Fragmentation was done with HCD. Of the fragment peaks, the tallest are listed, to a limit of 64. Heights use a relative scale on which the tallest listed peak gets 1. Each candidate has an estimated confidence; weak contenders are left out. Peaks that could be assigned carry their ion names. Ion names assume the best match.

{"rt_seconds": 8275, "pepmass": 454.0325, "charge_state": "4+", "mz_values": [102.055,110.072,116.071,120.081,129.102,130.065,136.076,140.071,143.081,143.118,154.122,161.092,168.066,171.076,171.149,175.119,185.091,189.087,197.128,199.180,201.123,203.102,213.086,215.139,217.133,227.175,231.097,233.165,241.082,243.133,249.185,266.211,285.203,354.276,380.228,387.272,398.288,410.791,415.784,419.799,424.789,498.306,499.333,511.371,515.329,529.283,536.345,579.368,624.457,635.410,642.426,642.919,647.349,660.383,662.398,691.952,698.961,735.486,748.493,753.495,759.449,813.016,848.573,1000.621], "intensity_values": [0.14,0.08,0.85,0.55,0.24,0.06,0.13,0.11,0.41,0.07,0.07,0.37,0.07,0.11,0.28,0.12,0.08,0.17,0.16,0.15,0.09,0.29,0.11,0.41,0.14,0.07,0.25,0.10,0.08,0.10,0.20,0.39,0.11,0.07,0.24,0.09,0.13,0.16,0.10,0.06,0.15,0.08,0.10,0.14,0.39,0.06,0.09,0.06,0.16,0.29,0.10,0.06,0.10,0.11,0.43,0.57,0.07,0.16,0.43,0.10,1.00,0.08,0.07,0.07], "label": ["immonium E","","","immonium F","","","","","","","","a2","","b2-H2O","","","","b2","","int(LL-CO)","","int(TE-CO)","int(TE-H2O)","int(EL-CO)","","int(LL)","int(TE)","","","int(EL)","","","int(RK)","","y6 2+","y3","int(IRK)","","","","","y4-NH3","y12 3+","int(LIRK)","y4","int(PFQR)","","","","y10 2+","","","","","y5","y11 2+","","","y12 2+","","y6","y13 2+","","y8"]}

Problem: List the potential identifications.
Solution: STELLIRKLPFQRLV
Probability: 0.99